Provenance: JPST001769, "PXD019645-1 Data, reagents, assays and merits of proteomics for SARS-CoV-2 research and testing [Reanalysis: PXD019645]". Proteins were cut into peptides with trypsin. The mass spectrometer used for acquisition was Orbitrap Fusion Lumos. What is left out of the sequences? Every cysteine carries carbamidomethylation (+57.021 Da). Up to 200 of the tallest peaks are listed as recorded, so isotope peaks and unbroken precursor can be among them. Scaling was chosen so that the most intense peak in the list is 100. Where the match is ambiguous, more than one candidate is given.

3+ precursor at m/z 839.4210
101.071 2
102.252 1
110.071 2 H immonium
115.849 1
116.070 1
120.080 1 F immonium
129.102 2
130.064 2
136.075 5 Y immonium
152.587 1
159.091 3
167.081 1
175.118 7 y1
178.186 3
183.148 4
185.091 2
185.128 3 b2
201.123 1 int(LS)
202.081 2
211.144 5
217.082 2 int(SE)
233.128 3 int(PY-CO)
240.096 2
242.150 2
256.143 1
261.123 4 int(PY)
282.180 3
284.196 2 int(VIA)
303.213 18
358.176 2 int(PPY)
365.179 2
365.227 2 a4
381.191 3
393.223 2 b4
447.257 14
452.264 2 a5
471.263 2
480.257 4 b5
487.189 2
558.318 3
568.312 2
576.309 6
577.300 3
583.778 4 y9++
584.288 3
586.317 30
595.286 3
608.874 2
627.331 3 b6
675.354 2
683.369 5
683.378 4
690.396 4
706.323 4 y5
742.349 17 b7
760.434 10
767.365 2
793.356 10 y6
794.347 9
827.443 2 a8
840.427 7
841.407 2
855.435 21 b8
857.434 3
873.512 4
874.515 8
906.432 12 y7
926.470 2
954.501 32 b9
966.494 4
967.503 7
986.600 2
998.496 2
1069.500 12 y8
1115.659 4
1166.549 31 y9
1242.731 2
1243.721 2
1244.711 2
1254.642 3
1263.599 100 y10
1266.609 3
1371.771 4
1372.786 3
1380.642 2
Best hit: IAAHSFDIVIADPPYLSEECLR [confident]
Mass error: -0.2 ppm | Share of listed intensity explained: 56% | Bond coverage: 14 of 21 | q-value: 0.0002 | Neutral mass: 2515.241 Da
Likely interfering peptide: KSEAAVPPWVDTNDEETIQQQILALSADKR (4+), giving y2 303.213, y5 576.309, b6 586.317, b7 683.369, y7 760.434, y8 873.512, y9 986.600